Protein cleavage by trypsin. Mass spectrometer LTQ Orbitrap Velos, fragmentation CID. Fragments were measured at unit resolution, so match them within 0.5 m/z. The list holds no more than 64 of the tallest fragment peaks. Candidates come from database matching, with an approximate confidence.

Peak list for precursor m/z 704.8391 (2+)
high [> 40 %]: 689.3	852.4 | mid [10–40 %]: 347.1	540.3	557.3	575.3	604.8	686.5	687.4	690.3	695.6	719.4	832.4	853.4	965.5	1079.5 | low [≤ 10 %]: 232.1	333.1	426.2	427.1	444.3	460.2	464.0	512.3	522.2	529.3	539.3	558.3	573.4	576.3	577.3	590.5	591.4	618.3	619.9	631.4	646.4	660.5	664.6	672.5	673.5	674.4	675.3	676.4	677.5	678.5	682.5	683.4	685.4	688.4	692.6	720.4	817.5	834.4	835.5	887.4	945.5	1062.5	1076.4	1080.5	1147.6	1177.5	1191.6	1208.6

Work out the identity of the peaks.
232.1	y2 +GR
347.1	y3 +D
460.2	y4 +L
575.3	y5 +D
689.3	y6 +N
852.4	y7 +Y
965.5	y8 +L
1079.5	y9 +N
1208.6	y10 +E
604.8	y10^2
444.3	b4
557.3	b5 +L
720.4	b6 +Y
1177.5	b10
1191.6	y10-NH3
426.2	b4-H2O
539.3	b5-H2O
529.3	a5
540.3	b5-NH3 or y9^2
695.6	precursor-H2O^2
576.3	y5 13C
690.3	y6 13C
853.4	y7 13C
1080.5	y9 13C

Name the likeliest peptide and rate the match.
SLENLYNDLDGR
Chance of being right: 0.99